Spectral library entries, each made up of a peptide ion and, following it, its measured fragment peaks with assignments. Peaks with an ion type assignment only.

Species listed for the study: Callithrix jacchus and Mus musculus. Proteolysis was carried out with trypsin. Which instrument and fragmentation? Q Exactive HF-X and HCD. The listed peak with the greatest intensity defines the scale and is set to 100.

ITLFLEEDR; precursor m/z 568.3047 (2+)
84.045	3	imm. E-H2O
86.097	100	imm. L/I
102.055	4	imm. E
112.087	2	imm. R-NH3
120.081	14	imm. F
158.092	2	y1-NH3
175.119	15	y1
187.144	27	a2
197.128	16	b2-H2O
215.139	19	b2
233.164	7	LF-CO internal
243.134	2	LE internal
261.160	5	LF internal
290.144	5	y2
310.212	9	b3-H2O
328.224	2	b3
362.210	2	TLF internal
419.190	3	y3
548.231	9	y4
661.314	16	y5
808.382	20	y6
921.465	14	y7
1022.521	5	y8
Estimated probability: 0.99

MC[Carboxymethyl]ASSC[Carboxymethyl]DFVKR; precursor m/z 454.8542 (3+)
104.053	100	imm. M
112.087	7	imm. R-NH3
120.081	70	imm. F
175.119	58	y1
265.067	40	a2
293.062	9	b2
303.214	11	y2
402.282	12	y3
491.228	5	y8-H2O++
549.349	18	y4
664.376	14	y5
825.391	19	y6
912.421	23	y7
999.460	21	y8
Estimated probability: 0.99